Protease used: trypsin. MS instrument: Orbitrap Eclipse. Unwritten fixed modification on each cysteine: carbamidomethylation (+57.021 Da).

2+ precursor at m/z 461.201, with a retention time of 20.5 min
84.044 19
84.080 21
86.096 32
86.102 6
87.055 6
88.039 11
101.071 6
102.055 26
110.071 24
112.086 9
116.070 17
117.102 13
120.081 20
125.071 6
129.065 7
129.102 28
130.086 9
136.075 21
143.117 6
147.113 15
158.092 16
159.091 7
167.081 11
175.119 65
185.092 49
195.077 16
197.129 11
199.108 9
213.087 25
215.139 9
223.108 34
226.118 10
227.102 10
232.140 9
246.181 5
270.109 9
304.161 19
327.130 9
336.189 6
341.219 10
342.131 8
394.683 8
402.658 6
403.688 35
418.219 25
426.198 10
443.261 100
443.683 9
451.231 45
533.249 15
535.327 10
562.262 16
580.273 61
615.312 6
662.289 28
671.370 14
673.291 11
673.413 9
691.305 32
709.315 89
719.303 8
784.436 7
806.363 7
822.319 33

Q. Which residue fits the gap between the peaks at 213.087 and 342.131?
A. Delta = 129.044; match: glutamate (E) (residue mass 129.043).

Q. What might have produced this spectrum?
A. DPEEFER, probability 99%

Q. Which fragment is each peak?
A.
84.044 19 imm E-H2O
84.080 21 n/a
86.096 32 n/a
86.102 6 n/a
87.055 6 n/a
88.039 11 a1
101.071 6 n/a
102.055 26 imm E
110.071 24 n/a
112.086 9 imm R-NH3
116.070 17 n/a
117.102 13 n/a
120.081 20 imm F
125.071 6 n/a
129.065 7 n/a
129.102 28 n/a
130.086 9 n/a
136.075 21 n/a
143.117 6 n/a
147.113 15 n/a
158.092 16 y1-NH3
159.091 7 n/a
167.081 11 n/a
175.119 65 y1
185.092 49 a2
195.077 16 b2-H2O
197.129 11 n/a
199.108 9 internal PE-CO
213.087 25 b2
215.139 9 n/a
223.108 34 n/a
226.118 10 n/a
227.102 10 internal PE
232.140 9 n/a
246.181 5 n/a
270.109 9 n/a
304.161 19 y2
327.130 9 n/a
336.189 6 n/a
341.219 10 n/a
342.131 8 b3
394.683 8 y6-H2O++
402.658 6 n/a
403.688 35 y6++
418.219 25 n/a
426.198 10 n/a
443.261 100 n/a
443.683 9 n/a
451.231 45 y3
533.249 15 n/a
535.327 10 n/a
562.262 16 y4-H2O
580.273 61 y4
615.312 6 n/a
662.289 28 n/a
671.370 14 n/a
673.291 11 n/a
673.413 9 n/a
691.305 32 y5-H2O
709.315 89 y5
719.303 8 n/a
784.436 7 n/a
806.363 7 y6
822.319 33 n/a

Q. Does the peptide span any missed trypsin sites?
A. The peptide contains none.

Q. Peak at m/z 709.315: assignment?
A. The ion y5 gives the peak at m/z 709.315; it corresponds to the last 5 residues (EEFER), charge 1+.

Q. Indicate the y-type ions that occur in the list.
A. y1, y2, y3, y4, y5 and y6.